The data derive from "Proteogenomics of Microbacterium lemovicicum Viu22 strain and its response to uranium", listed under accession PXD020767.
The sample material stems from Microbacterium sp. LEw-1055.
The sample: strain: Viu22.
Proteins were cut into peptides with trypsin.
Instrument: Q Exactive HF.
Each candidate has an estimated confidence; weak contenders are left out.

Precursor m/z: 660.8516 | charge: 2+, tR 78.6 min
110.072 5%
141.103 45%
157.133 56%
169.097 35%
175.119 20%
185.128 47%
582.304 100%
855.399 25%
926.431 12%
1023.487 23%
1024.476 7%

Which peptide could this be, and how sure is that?
ALLPASADPYFR, high, 99%

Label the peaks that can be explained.
141.103 (internal-PA-CO) | 157.133 (a2) | 169.097 (internal-PA) | 175.119 (y1) | 185.128 (b2) | 582.304 (y4) | 855.399 (y7) | 926.431 (y8) | 1023.487 (y9)

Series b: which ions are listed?
b2.

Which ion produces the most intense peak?
For m/z 582.304, the assignment is y4: the last 4 residues (PYFR), charge 1+.

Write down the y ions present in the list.
y1, y4, y7, y8 and y9.